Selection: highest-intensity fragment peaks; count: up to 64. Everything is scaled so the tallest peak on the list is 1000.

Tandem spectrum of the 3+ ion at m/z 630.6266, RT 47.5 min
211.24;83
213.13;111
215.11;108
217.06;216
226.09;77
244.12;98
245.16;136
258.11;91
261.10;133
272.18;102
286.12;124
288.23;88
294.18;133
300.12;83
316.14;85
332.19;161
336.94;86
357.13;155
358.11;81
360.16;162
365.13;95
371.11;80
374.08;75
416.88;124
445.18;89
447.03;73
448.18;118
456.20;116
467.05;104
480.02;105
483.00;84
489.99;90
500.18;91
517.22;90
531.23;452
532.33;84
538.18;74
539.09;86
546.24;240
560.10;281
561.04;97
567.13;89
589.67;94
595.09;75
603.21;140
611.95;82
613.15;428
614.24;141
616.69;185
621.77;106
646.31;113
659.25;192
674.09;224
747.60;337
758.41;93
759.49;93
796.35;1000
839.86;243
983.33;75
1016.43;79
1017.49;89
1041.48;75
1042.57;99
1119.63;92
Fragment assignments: 796.35 = y13++, 531.23 = y13+++, 747.60 = y12++, 674.09 = y11++, 659.25 = b6, 616.69 = y10++, 294.18 = y2, 272.18 = a3, 365.13 = y3, 758.41 = y6, 567.13 = b10++, 300.12 = b3, 611.95 = y15+++, 1016.43 = y8
Candidates:
- GEIPFDSKEEMFDAFK, almost certain
Modifications: none
Error: +1.4 ppm
Explained intensity: 35%
Organism: Bacillus subtilis
Neutral mass: 1888.858 Da

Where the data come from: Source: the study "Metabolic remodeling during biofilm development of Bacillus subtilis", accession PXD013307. This sample is of Bacillus subtilis subsp. subtilis NCIB 3610 = ATCC 6051 = DSM 10 origin. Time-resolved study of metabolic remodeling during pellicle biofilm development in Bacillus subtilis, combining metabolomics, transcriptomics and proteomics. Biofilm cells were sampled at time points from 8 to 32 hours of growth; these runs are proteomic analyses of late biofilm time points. Enzyme: trypsin. The fragments were produced by HCD. The fragment scans are low resolution (about ±0.5 m/z).